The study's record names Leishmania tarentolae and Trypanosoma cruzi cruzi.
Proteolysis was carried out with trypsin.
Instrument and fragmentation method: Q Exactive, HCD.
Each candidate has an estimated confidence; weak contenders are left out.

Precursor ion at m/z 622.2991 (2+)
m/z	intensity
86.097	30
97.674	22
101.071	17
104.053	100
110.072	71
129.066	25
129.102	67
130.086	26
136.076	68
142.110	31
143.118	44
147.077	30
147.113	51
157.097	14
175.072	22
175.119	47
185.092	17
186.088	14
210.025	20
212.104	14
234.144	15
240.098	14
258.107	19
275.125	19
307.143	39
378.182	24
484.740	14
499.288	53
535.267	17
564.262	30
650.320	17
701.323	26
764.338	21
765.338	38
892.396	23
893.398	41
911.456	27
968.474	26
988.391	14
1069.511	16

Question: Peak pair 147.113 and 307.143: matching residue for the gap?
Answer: That is a gap of 160.030, so it matches cysteine (C) with carbamidomethylation (residue mass 160.031).

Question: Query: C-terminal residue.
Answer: Lysine [K].

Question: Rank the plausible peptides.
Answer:
#1 SSTGPLHWAC[+57.0215]K 99%

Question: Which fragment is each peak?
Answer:
Imm-L/I	86.097
Imm-H	110.072
y1-H2O	129.102
y1-NH3	130.086
a2	147.077
y1	147.113
b2	175.072
b3-H2O	258.107
y2	307.143
y3	378.182
y8(2+)	484.740
y9(2+)	535.267
y4	564.262
y5	701.323
y7	911.456
y8	968.474
y9	1069.511

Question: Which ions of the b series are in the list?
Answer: b2.